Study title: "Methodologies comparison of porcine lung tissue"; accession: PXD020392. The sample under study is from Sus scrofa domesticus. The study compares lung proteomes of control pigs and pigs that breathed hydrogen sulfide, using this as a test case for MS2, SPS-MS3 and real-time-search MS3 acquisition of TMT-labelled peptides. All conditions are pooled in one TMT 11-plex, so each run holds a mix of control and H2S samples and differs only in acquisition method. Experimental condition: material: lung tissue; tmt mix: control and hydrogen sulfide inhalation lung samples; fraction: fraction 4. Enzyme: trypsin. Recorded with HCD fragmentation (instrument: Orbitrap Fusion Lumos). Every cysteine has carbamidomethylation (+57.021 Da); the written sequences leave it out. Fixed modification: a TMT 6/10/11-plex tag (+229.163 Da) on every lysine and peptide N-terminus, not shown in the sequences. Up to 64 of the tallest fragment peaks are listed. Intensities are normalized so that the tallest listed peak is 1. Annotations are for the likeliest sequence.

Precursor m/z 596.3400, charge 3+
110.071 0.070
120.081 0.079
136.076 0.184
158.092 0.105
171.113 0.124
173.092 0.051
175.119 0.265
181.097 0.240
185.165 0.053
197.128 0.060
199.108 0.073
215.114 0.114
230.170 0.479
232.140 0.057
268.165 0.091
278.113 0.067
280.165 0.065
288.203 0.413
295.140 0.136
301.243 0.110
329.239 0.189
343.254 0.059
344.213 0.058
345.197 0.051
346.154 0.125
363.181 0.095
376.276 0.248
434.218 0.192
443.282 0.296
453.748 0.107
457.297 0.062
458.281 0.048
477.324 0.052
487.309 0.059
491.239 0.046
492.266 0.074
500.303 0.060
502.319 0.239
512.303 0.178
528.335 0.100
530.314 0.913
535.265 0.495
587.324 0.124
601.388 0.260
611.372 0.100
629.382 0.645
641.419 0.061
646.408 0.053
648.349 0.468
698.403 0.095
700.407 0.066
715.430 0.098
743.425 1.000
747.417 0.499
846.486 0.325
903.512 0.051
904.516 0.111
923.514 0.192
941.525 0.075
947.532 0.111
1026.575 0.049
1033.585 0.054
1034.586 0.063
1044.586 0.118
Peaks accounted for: y1 = 175.119 | y2 = 232.140 | y3 = 363.181 | y4 = 434.218 | y5 = 535.265 | y6 = 648.349 | y7 = 747.417 | y8 = 846.486 | y9 = 947.532 | y10 = 1044.586 | b1 = 329.239 | b2 = 443.282 | b3 = 530.314 | b4 = 629.382 | b5 = 743.425 | b7 = 941.525 | y1-NH3 = 158.092 | y2-NH3 = 215.114 | y3-NH3 = 346.154 | y10-H2O = 1026.575 | b3-H2O = 512.303 | b4-H2O = 611.372 | b7-H2O = 923.514 | a1 = 301.243 | a3 = 502.319 | a4 = 601.388 | a5 = 715.430 | PT-CO internal = 171.113 | TA internal = 173.092 | PT-H2O internal = 181.097 | PT internal = 199.108 | cleaved tag = 230.170
Possible identities:
  VNSVNPTVVLTAMGR (0.99)
Elemental formula: C74[13C]4H136N21[15N]O23S | Error: +0.4 ppm | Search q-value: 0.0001 | Measured neutral mass: 1785.998 Da | Order not shown by the fragments: none